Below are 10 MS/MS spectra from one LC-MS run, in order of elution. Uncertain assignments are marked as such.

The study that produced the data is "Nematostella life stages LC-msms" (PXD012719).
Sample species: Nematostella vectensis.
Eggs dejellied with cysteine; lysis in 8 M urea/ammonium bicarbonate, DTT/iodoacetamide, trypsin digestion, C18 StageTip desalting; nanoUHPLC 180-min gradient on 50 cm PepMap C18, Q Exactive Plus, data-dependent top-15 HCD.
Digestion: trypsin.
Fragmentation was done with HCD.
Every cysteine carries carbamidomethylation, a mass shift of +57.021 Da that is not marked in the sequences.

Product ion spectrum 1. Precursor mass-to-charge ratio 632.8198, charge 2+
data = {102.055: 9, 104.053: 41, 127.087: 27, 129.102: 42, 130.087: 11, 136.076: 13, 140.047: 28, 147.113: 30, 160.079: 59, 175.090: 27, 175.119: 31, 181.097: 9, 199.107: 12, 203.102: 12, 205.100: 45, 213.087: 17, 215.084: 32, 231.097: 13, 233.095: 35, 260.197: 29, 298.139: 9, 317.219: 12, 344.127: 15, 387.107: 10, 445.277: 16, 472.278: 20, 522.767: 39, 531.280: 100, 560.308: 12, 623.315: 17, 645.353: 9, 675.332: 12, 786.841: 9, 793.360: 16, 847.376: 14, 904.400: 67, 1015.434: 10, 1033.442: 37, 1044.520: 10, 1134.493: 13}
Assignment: KPEWHDPDIK
Estimated confidence: 90%
Lower-ranked matches: none found
Annotated peaks: {"E immonium": 102.06, "y1-H2O": 129.10, "y1-NH3": 130.09, "y1": 147.11, "y2": 260.20, "y4": 472.28, "b6": 793.36}

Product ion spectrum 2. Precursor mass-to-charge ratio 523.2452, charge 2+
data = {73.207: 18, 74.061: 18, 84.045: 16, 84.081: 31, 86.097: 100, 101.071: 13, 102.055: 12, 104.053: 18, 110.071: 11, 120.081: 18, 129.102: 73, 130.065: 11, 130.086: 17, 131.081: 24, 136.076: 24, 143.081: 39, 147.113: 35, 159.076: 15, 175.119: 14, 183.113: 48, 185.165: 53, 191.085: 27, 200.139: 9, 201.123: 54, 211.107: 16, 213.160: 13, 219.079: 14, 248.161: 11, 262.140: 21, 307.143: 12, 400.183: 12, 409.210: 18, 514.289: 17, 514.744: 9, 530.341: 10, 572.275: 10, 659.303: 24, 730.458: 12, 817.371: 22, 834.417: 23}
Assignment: EVGTSYFDK
Estimated confidence: 99%
Lower-ranked matches: none found
Annotated peaks: {"T immonium": 74.06, "E-H2O immonium": 84.05, "K-NH3 immonium": 84.08, "a1": 102.06, "F immonium": 120.08, "y1-H2O": 129.10, "y1-NH3": 130.09, "Y immonium": 136.08, "y1": 147.11, "a2": 201.12, "b2-H2O": 211.11, "y2": 262.14, "y7-H2O²⁺": 400.18, "y3": 409.21, "y4": 572.28, "y5": 659.30, "y7": 817.37}

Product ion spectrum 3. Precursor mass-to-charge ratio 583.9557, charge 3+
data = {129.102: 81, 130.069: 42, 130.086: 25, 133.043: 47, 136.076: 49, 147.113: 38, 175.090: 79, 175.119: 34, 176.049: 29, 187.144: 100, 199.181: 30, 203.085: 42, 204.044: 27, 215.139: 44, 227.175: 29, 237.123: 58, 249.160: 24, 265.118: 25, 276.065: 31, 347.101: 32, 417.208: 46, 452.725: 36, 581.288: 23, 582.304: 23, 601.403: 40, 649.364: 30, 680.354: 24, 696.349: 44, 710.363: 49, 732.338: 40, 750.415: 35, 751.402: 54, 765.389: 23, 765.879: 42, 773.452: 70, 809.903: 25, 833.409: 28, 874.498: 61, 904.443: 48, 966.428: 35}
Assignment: MAQGMEDLTGDGGVLKK
Estimated confidence: 90%
Lower-ranked matches: none found
Annotated peaks: {"y1-H2O": 129.10, "y1-NH3": 130.09, "y1": 147.11, "a2": 175.09, "b2": 203.09, "y6": 601.40, "y14²⁺": 710.36, "y15-H2O²⁺": 765.39, "y15-NH3²⁺": 765.88, "y8": 773.45, "y16²⁺": 809.90, "y9": 874.50}

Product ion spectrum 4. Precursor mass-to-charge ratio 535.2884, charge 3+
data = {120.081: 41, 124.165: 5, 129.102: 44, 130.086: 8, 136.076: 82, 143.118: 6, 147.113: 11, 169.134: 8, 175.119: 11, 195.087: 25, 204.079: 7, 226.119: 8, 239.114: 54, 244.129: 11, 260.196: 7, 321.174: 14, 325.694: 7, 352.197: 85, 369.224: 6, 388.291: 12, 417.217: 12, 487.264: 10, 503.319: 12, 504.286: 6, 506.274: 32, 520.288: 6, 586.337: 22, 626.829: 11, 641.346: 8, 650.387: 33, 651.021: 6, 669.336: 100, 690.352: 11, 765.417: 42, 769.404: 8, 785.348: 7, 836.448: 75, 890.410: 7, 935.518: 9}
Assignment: THLPGYVADFDKIK
Estimated confidence: 99%
Lower-ranked matches: none found
Annotated peaks: {"F immonium": 120.08, "y1-H2O": 129.10, "y1-NH3": 130.09, "Y immonium": 136.08, "y1": 147.11, "b2": 239.11, "internal-DK": 244.13, "y2": 260.20, "y5²⁺": 325.69, "b3": 352.20, "y3": 388.29, "y4": 503.32, "b5": 506.27, "y11²⁺": 626.83, "y5": 650.39, "b6": 669.34, "y6": 765.42, "y7": 836.45, "y8": 935.52}

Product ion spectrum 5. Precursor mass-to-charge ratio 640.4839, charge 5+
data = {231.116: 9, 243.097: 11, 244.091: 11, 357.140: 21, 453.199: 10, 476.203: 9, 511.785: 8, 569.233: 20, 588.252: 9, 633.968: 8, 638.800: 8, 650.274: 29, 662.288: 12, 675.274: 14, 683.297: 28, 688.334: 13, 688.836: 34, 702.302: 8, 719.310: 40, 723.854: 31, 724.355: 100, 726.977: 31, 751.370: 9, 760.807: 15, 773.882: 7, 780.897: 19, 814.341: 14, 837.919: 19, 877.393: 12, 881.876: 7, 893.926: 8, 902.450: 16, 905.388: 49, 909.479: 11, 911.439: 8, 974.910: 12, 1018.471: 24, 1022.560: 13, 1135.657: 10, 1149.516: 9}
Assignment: FPEATTEELLQNNDDCAICWDNMGKAR
Estimated confidence: 60%
Lower-ranked matches: none found
Annotated peaks: {"a8": 877.39, "b8": 905.39, "b9": 1018.47}

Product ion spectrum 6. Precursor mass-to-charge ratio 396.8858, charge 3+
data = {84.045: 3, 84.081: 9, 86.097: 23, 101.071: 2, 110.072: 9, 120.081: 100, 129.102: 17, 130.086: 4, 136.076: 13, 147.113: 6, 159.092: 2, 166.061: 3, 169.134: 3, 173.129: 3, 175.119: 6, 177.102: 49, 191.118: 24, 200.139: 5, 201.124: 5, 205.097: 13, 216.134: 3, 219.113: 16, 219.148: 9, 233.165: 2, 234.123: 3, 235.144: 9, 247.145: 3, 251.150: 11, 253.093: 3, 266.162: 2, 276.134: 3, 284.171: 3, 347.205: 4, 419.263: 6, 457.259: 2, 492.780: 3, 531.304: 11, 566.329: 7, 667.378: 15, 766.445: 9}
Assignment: GFAFVTFGSKK
Estimated confidence: 99%
Lower-ranked matches: none found
Annotated peaks: {"K-NH3 immonium": 84.08, "F immonium": 120.08, "y1-H2O": 129.10, "y1-NH3": 130.09, "y1": 147.11, "internal-VT-CO": 173.13, "a2": 177.10, "internal-FA-CO": 191.12, "internal-VT": 201.12, "b2": 205.10, "internal-SK": 216.13, "internal-FA": 219.11, "internal-FV-CO": 219.15, "internal-FV": 247.15, "b3": 276.13, "y4": 419.26, "y8²⁺": 457.26, "y9²⁺": 492.78, "y5": 566.33, "y6": 667.38, "y7": 766.45}

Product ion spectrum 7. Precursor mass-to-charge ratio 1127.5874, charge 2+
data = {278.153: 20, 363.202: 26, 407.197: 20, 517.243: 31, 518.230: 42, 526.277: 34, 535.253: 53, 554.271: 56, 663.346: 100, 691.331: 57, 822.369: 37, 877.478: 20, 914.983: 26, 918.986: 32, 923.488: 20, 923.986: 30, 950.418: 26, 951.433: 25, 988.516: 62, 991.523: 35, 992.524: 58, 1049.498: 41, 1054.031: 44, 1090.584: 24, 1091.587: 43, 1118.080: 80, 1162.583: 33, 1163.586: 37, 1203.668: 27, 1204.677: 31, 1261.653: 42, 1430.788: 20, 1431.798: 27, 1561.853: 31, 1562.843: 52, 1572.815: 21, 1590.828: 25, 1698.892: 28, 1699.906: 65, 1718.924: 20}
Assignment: APTFHHMQVLVNTVKQEM[Oxidation]K
Estimated confidence: 45%
Lower-ranked matches: APTFHHM[Oxidation]QVLVNTVKQEMK (40%)
The fragments leave the site open.
Annotated peaks under the best match: {"a5": 526.28, "b5": 554.27, "b6": 691.33, "b7": 822.37, "b9": 1049.50, "b10": 1162.58, "b10 13C": 1163.59, "b11": 1261.65}

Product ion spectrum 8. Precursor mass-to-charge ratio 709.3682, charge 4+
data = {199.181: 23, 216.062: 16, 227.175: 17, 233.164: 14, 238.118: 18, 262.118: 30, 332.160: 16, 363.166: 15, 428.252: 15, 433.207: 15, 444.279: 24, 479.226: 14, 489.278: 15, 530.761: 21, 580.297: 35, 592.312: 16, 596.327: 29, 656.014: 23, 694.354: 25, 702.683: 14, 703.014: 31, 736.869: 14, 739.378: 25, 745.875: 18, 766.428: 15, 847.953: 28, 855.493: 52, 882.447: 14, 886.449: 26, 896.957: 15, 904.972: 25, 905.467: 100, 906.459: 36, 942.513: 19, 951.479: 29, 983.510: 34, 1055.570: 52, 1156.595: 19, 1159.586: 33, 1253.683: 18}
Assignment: HTSVSHTPGGVVPFSPASFSPAAATPSLK
Estimated confidence: 60%
Lower-ranked matches: none found
Annotated peaks: {"internal-PFS": 332.16, "y9²⁺": 428.25, "y4": 444.28, "b11²⁺": 530.76, "b12²⁺": 580.30, "b15-H2O²⁺": 736.87, "b15²⁺": 745.88, "y9": 855.49, "y10": 942.51, "b12": 1159.59}

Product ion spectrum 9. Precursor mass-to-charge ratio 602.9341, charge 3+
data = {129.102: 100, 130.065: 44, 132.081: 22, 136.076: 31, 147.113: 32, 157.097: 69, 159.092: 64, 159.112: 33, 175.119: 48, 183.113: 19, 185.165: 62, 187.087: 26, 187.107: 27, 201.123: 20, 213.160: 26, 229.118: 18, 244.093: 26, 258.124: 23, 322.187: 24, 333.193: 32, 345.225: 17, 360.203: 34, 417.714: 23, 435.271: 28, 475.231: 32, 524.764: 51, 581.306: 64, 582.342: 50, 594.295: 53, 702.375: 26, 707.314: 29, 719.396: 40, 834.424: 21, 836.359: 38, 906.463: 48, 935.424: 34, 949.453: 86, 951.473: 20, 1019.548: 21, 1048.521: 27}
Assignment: AWQDWGQVENEMWK
Estimated confidence: 90%
Lower-ranked matches: none found
Annotated peaks: {"y1-H2O": 129.10, "y1": 147.11, "W immonium": 159.09, "b2": 258.12, "y2": 333.19, "y5": 707.31, "y6": 836.36, "y7": 935.42}

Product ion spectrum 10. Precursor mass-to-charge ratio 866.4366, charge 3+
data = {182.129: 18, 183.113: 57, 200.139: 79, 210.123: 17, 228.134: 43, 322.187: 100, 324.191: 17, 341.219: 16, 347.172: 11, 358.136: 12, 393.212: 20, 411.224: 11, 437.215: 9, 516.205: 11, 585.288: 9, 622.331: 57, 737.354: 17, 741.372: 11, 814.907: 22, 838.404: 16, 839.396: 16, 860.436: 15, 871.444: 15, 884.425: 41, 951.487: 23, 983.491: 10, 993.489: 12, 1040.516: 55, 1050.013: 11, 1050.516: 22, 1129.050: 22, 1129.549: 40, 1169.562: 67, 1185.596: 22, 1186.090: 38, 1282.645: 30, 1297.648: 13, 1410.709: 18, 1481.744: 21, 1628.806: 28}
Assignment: QVLSANNEIFAQIEGVFDGKDFR
Estimated confidence: 99%
Lower-ranked matches: none found
Annotated peaks: {"a2": 200.14, "b2-H2O": 210.12, "b2": 228.13, "y2": 322.19, "b3-NH3": 324.19, "b3": 341.22, "internal-FAQ": 347.17, "internal-NNE": 358.14, "b4-NH3": 411.22, "y3": 437.22, "y10²⁺": 585.29, "y5": 622.33, "y6": 737.35, "y13²⁺": 741.37, "y14²⁺": 814.91, "b8-H2O": 838.40, "b8-NH3": 839.40, "precursor-H2O³⁺": 860.44, "y15²⁺": 871.44, "y7": 884.43, "b9-H2O": 951.49, "y8": 983.49, "y9": 1040.52, "y18²⁺": 1050.01, "y18²⁺ 13C": 1050.52, "y20²⁺": 1129.05, "b21-H2O²⁺": 1129.55, "y10": 1169.56, "y21²⁺": 1185.60, "y21²⁺ 13C": 1186.09, "y11": 1282.65, "b12-H2O": 1297.65, "y12": 1410.71, "y13": 1481.74, "y14": 1628.81}